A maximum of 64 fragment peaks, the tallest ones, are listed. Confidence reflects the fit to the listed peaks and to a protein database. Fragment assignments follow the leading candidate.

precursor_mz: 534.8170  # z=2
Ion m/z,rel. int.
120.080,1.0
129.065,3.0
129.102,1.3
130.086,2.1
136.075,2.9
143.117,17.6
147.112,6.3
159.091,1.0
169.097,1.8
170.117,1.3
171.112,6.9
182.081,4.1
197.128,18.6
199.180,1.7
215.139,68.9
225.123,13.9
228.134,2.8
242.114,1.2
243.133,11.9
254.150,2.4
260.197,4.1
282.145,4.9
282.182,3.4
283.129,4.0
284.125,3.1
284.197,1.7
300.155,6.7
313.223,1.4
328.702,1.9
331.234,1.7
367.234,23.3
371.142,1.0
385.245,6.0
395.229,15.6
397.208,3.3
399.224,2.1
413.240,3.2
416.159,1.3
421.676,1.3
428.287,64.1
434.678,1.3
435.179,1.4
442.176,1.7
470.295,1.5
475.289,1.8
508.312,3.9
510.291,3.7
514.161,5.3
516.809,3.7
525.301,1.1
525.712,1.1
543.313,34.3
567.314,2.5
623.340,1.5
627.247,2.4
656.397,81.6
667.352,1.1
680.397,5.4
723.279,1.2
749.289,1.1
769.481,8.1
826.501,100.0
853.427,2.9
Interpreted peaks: y1-H2O (129.10), y1-NH3 (130.09), internal-IG-CO (143.12), y1 (147.11), internal-PA (169.10), internal-IG (171.11), a2 (215.14), b2-H2O (225.12), b2 (243.13), y2 (260.20), b3-H2O (282.15), internal-PAI (282.18), internal-DPA (284.13), internal-IGL (284.20), b3 (300.16), y3-H2O (313.22), y6++ (328.70), y3 (331.23), y7++ (385.25), b4-H2O (395.23), internal-LDPA (397.21), internal-GLLD (399.22), b4 (413.24), y4 (428.29), y9++ (470.30), b5-H2O (508.31), y5-H2O (525.30), y5 (543.31), b6-H2O (623.34), y6 (656.40), y7 (769.48), y8 (826.50)
First choice: EIGLLDPAIK (confident)
Modifications: none
Formula: C49H85N11O15
Mass error: -3.0 ppm
Share of listed intensity explained: 82%
Cleavages seen: 9 of 9
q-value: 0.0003
Neutral mass: 1067.619 Da
Stretches of unproven order: none

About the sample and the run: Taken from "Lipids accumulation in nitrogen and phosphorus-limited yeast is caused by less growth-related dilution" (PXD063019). The study's record names Yarrowia lipolytica and Rhodotorula toruloides. Experimental condition: strain: IFO0880; material: cells; method: label-free data-dependent acquisition, Orbitrap Fusion Lumos. The sample was digested using trypsin. Tandem mass spectra were obtained by HCD.